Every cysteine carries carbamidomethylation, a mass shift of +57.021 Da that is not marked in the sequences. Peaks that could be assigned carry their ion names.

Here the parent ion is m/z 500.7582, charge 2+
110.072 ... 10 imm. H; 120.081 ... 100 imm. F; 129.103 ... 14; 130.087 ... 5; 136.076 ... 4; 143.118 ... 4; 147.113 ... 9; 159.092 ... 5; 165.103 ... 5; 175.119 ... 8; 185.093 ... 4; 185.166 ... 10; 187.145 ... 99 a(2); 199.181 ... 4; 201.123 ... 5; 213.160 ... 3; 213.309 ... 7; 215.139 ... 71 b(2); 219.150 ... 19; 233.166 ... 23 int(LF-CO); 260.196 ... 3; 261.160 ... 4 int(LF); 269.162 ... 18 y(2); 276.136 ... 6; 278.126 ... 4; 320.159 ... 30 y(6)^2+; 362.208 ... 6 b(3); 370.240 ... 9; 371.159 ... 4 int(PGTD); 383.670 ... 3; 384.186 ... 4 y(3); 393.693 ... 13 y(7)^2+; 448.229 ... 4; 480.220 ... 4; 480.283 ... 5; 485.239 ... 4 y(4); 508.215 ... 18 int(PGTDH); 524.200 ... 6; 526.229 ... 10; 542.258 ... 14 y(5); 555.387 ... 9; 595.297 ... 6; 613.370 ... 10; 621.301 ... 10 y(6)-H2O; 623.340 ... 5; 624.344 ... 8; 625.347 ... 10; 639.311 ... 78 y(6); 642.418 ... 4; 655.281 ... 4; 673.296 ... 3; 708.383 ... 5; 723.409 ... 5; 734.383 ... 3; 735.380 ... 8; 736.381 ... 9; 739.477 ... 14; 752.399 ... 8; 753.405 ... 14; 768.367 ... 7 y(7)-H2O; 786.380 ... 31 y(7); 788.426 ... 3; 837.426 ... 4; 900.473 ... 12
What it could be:
* TLFPGTDHI, 0.99
Elemental formula: C46H69N11O14 | Monoisotopic mass: 999.5025 Da | Mass error: -0.7 ppm | Cleavages seen: 6 of 8 | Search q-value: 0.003 | Observed mass: 999.502 Da | Cleavage: one end was not made by the enzyme | Order taken from the database: T1-L2, H8-I9

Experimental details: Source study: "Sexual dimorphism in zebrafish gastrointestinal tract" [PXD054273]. Origin (species): Danio rerio. Experimental condition: material: gastrointestinal tract. Proteins were digested with trypsin. The fragmentation method was HCD, and the measurements were made on Q Exactive HF.